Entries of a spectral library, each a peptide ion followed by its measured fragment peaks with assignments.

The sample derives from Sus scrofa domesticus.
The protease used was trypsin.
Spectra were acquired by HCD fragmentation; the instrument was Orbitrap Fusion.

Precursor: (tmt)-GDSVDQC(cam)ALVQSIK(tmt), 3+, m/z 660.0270
110.071	15	?
120.081	11	?
133.043	9	Imm-C(cam)
136.076	10	?
158.092	10	?
173.492	16	?
175.119	32	?
198.087	10	?
230.170	100	intact tag
244.093	12	?
248.180	39	?
306.159	31	?
313.114	11	?
315.259	11	?
343.254	14	?
345.197	13	?
365.238	9	?
376.275	76	y1
450.716	37	?
453.296	9	?
458.796	8	?
472.794	17	?
473.328	42	?
486.235	9	?
488.833	9	?
489.250	12	b3
489.359	24	y2
496.221	13	?
502.831	12	?
523.317	11	?
537.315	29	?
538.367	8	?
552.365	13	?
576.391	41	y3
588.318	40	b4
593.857	16	?
616.885	16	?
628.367	10	?
628.873	11	?
637.373	26	?
639.398	73	?
658.404	8	?
684.422	9	?
684.908	8	?
685.412	8	?
687.424	14	y4-NH3
693.914	10	?
703.344	40	b5
704.449	36	y4
729.433	13	?
787.466	12	?
793.385	12	?
803.517	19	y5
817.951	8	?
831.402	28	b6
880.029	10	?
881.533	10	?
900.423	17	?
906.469	9	?
910.981	13	?
911.483	29	?
991.432	11	b7
1062.468	22	b8
1175.552	8	b9
Assignment confidence: near certain

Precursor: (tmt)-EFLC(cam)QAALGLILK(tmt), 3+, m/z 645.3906
101.071	6	Imm-Q
102.055	12	Imm-E
119.049	9	?
120.080	22	Imm-F
133.043	11	Imm-C(cam)
136.075	14	?
173.128	7	?
173.492	37	?
175.118	10	?
199.070	7	?
199.180	8	?
215.138	7	?
230.170	53	intact tag
248.180	25	?
276.134	8	?
277.085	9	?
289.096	13	?
310.185	7	?
326.171	7	?
343.254	9	?
344.697	9	?
376.275	100	y1
390.201	14	?
402.248	10	?
408.725	8	?
430.285	7	?
433.296	7	?
447.312	47	?
454.230	17	?
476.282	8	?
489.359	54	y2
489.748	25	?
505.317	14	?
506.280	18	b2
533.311	9	?
543.369	28	?
546.382	12	?
558.344	11	?
573.104	9	?
589.365	6	?
591.367	7	a3
602.443	23	y3
619.363	39	b3
647.366	22	?
656.453	36	?
666.476	7	?
673.371	15	?
688.383	7	?
690.412	19	?
692.415	11	?
772.547	22	y5
774.462	8	?
779.394	13	b4
802.412	14	?
803.491	20	?
868.530	8	?
885.633	7	y6
892.428	8	?
907.454	23	b5
932.528	19	?
978.490	12	b6
1000.477	14	?
1018.488	7	?
1049.527	19	b7
Assignment confidence: near certain

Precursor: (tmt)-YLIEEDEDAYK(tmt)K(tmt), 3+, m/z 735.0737
110.071	6	?
136.075	9	Imm-Y
155.126	4	?
173.149	9	?
173.489	10	?
173.499	5	?
175.119	9	?
175.156	4	?
176.159	6	?
186.152	6	?
188.159	9	?
199.180	4	?
229.166	3	?
230.170	100	intact tag
248.180	24	?
288.202	6	?
301.243	3	?
329.237	4	?
365.238	19	a1
376.275	27	y1
393.233	42	b1
473.329	8	?
478.322	5	a2
483.819	4	?
484.320	47	y4^2
506.317	32	b2
541.833	4	y5^2
542.334	5	y5^2 iso1
597.348	4	y6-H2O^2
606.354	16	y6^2
619.401	16	b3
625.846	5	?
626.348	6	?
663.868	5	y7^2
703.899	4	?
712.389	4	?
713.058	17	?
728.387	4	y8^2
728.890	4	y8^2 iso1
729.400	6	parent-NH3^3
748.443	13	b4
792.909	8	y9^2
809.506	4	?
810.507	8	?
813.514	7	?
849.453	11	y10^2
877.485	5	b5
886.481	5	?
896.595	5	y3
905.991	6	y11^2
906.493	10	y11^2 iso1
914.973	4	?
923.984	5	?
967.633	6	y4
987.526	7	?
988.025	10	?
990.522	5	?
992.022	3	?
992.512	14	b6
1014.526	5	?
1016.036	7	?
1023.040	9	?
1023.542	35	?
1236.578	13	b8
Assignment confidence: near certain

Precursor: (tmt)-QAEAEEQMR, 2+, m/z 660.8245
101.071	7	Imm-Q
102.055	11	Imm-E
110.071	11	?
122.339	7	?
158.092	27	y1-NH3
162.951	7	?
172.604	8	?
173.149	9	?
173.489	100	?
173.499	57	?
175.119	58	y1
178.120	9	?
186.507	10	?
189.774	9	?
196.678	8	?
230.170	77	intact tag
248.181	12	?
249.811	9	?
265.794	9	?
272.172	18	?
281.940	11	?
289.133	14	y2-NH3
330.234	16	a1
358.228	37	b1
371.543	10	?
383.376	12	?
427.961	11	?
429.267	16	b2
431.584	12	?
434.216	21	y3
514.084	11	?
530.314	11	a3
558.307	41	b3
563.259	26	y4
629.346	20	b4
652.313	16	parent-NH3^2
671.661	12	?
758.387	55	b5
763.340	38	y6
887.434	36	b6
892.381	15	y7
963.419	43	y8
1015.490	33	b7
1148.508	13	?
1162.503	16	?
1163.512	61	?
1166.522	49	?
Assignment confidence: near certain

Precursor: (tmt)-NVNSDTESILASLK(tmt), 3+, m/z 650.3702
102.055	9	Imm-E
136.076	4	?
157.133	6	?
173.128	11	SI-CO internal
173.495	15	?
175.119	9	?
181.060	7	?
199.071	10	?
199.180	4	?
201.123	4	SI internal
213.087	4	TE-H2O internal
230.170	46	intact tag
231.097	5	TE internal
248.180	5	?
254.150	4	?
286.103	5	?
300.119	14	?
317.202	8	?
344.213	15	b1
376.275	100	y1
380.195	5	?
402.213	5	?
412.708	6	?
413.201	8	?
415.286	4	a2
419.240	38	?
421.714	12	?
430.719	20	?
443.281	21	b2
486.235	19	?
489.359	43	y2
512.236	5	?
520.745	22	?
529.751	14	?
538.757	6	?
557.324	31	b3
558.381	4	y3-H2O
576.391	82	y3
601.811	15	?
606.307	4	?
610.815	5	?
629.417	9	y4-H2O
644.356	15	b4
647.428	81	y4
673.432	5	?
695.410	4	?
733.479	6	?
742.358	4	b5-NH3
742.501	5	y5-H2O
759.382	67	b5
760.511	40	y5
784.381	22	?
802.392	5	?
842.418	15	b6-H2O
860.429	30	b6
897.019	5	?
897.520	6	?
961.476	5	a7
989.471	25	b7
1048.502	8	?
1058.493	78	b8-H2O
1076.503	40	b8
1171.574	6	b9-H2O
1189.587	7	b9
Assignment confidence: near certain

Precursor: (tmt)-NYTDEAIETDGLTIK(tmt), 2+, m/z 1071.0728
138.055	6	?
173.149	10	?
173.490	25	?
173.500	5	?
175.119	4	?
176.159	6	?
186.152	4	?
188.159	9	?
230.157	4	?
230.170	100	intact tag
247.196	6	?
248.181	13	?
314.134	8	?
316.113	3	DEA internal
316.218	6	a1
344.213	39	b1
345.197	14	?
376.276	78	y1
446.245	4	?
447.313	9	?
474.239	10	?
479.282	15	a2
489.360	23	y2
507.276	21	b2
530.306	6	?
546.381	10	?
571.338	4	?
590.407	22	y3
593.313	3	?
608.323	10	b3
621.308	5	?
686.440	8	?
703.492	4	y4
706.326	4	b4-NH3
722.351	4	?
723.352	55	b4
748.438	4	?
760.513	46	y5
824.401	7	a5
852.393	31	b5
867.511	4	?
875.540	9	y6
885.492	4	?
895.437	7	a6
905.519	4	?
906.023	6	?
923.430	38	b6
928.954	4	?
942.947	4	?
976.586	13	y7
996.545	6	?
1008.516	4	a7
1036.513	16	b7
1039.058	3	?
1039.560	28	?
1049.559	4	?
1057.006	6	?
1062.066	12	parent-H2O^2
1105.630	11	y8
1165.558	9	b8
1266.598	4	b9
1289.750	7	y10
1381.628	10	b10
1419.797	4	?
Assignment confidence: near certain